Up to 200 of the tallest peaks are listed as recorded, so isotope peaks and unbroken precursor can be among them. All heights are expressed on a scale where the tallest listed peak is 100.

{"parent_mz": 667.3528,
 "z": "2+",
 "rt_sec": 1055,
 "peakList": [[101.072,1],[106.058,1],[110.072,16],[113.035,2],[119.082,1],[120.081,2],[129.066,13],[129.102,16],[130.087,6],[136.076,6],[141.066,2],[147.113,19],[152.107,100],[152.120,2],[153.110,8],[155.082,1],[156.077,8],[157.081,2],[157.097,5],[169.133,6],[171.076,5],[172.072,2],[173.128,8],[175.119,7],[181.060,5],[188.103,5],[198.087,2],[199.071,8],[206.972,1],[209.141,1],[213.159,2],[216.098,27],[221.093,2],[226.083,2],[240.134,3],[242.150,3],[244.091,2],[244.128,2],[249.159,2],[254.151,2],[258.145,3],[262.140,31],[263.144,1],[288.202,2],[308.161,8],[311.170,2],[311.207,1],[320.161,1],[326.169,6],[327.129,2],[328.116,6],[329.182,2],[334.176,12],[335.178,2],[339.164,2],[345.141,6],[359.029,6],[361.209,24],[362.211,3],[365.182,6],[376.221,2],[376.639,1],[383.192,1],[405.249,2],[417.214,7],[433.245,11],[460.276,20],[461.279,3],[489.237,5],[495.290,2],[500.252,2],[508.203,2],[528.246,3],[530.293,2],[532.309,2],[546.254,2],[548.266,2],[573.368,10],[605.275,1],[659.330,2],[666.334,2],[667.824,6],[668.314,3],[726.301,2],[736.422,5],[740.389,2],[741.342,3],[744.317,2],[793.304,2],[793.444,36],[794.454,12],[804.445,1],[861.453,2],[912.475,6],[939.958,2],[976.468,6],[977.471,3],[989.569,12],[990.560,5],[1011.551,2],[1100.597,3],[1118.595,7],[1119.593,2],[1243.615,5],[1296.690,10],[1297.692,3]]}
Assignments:
- y1 +K, 147.11
- y2 +D, 262.14
- y3 +V, 361.21
- y4 +V, 460.28
- y6 +YI, 736.42
- y7 +G, 793.44
- y8 +K[Crotonyl], 989.57
- y8++, 495.29
- b2 +TN, 216.10
- b3 +E, 345.14
- y1-H2O, 129.10
- y1-NH3, 130.09
- y2-H2O, 244.13
- y9-H2O, 1100.60
- b2-H2O, 198.09
- b2-NH3, 199.07
- b3-H2O, 327.13
- b3-NH3, 328.12
- b6-NH3, 744.32
- a2, 188.10
- int GYI, 334.18
- int EK[Crotonyl]G-H2O, 365.18
- int YIV, 376.22
- int EK[Crotonyl]G, 383.19
- int K[Crotonyl]GY, 417.21
- int GYIV, 433.25
- int EK[Crotonyl]GY, 546.25
- imm Y, 136.08
- y2 isotope, 263.14
- int GYI isotope, 335.18
- y3 isotope, 362.21
- y4 isotope, 461.28
- y7 isotope, 794.45
Match: TNEK[Crotonyl]GYIVVDK (very high)
Mods: crotonylation on K4
Chemical formula: C60H96N14O20
Monoisotopic mass: 1332.6925 Da
Explained intensity: 46%
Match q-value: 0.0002
Source protein: Glutathione reductase (gor, P06715)
Residues: 279-289
Measured neutral mass: 1332.691 Da
Order not fixed by the main ion series: T1-N2, Y6-I7

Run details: Sampled organism(s): Escherichia coli. Whole-cell protein digested with trypsin; crotonyl-lysine peptides enriched with anti-crotonyl resin; nanoLC on a 15 cm C18 column with a 40 min gradient; NSI Q Exactive Plus MS/MS. Conditions of this sample: material: whole-cell protein; genotype: wild type; extract: crotonyl-lysine peptide enrichment. Protein digestion was performed with trypsin. The fragmentation method was HCD.